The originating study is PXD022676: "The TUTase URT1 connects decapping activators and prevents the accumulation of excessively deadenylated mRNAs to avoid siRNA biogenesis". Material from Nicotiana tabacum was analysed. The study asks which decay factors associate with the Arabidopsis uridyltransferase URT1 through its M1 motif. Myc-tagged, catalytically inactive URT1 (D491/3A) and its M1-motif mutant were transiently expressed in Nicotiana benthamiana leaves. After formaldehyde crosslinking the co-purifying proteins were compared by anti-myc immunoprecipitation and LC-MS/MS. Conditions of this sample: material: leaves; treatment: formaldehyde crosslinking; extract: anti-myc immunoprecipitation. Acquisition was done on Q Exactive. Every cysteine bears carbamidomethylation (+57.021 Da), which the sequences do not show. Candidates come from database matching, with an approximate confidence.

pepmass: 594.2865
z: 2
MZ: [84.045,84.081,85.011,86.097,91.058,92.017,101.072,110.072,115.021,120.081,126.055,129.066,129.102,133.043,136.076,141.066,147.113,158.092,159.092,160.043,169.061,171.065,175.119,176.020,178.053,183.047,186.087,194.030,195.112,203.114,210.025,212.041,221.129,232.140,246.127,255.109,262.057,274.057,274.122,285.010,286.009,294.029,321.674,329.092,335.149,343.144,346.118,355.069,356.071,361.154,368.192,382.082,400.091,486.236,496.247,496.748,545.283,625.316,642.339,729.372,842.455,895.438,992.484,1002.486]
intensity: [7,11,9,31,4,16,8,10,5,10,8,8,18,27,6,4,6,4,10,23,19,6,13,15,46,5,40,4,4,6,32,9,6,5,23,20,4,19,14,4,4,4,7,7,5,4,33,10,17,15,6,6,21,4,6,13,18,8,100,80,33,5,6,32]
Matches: {"GQCLSPPICR": "almost certain"}
Modified residues: only the fixed ones; Theoretical neutral mass: 1186.5587 Da; Intensity explained: 55%; Backbone bonds with an ion: 7 of 9; Order not shown by the fragments: G1-Q2, P7-I8
Assigned peaks: 84.045 [Q-NH3 immonium]; 86.097 [L/I immonium]; 101.072 [Q immonium]; 133.043 [C(cam) immonium]; 158.092 [a2]; 169.061 [b2-NH3]; 175.119 [y1]; 186.087 [b2]; 195.112 [internal PP]; 246.127 [internal CL-CO]; 274.122 [internal CL]; 321.674 [y5^2]; 329.092 [b3-NH3]; 335.149 [y2]; 343.144 [internal CLS-H2O]; 346.118 [b3]; 361.154 [internal CLS]; 545.283 [y4]; 625.316 [y5-NH3]; 642.339 [y5]; 729.372 [y6]; 842.455 [y7]; 1002.486 [y8]